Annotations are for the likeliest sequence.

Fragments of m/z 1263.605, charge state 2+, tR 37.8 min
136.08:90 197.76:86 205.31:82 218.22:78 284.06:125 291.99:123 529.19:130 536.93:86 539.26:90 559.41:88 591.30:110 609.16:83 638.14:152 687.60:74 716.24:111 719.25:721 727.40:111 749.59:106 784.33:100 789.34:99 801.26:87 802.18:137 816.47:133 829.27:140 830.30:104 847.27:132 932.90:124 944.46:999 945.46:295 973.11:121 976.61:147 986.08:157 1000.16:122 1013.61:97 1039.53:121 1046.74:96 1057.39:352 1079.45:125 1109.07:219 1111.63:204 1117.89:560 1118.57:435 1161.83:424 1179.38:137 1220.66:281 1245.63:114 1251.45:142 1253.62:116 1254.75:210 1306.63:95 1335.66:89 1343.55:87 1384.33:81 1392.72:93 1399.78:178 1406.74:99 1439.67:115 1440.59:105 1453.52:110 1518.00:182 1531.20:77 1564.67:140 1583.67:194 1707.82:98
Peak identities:
y2 +AK	218.22
y7	719.25
y8 +K	847.27
y9 +P	944.46
y10 +L	1057.39
y11 +Y	1220.66
y13 +SV	1406.74
y15^2+ +GN	789.34
y19^2+	976.61
y22^2+ +PGE	1117.89
y23^2+ +S	1161.83
b3 +GFS	291.99
b14	1306.63
y8-18	829.27
y10-18	1039.53
b9-18	802.18
b16-18	1564.67
a13	1179.38
prec-18^2+	1254.75
immonium Y	136.08
y9 iso1	945.46
Proposed peptides:
#1 GFSPGEGTSEGNSVYLPKPSTSEAK | 0.99
PTMs: none | Molecular formula: C109H168N28O41 | Calculated monoisotopic mass: 2525.1922 Da | Bond coverage: 11 of 24 | Protein's organism: Mus musculus | Neutral mass: 2525.195 Da

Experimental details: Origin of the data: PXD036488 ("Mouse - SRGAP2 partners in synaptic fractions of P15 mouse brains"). The sample was obtained from Mus musculus. Proteins were cut into peptides with trypsin. Data were collected with HCD fragmentation on Orbitrap Fusion. Fragment m/z values are accurate only to about 0.5.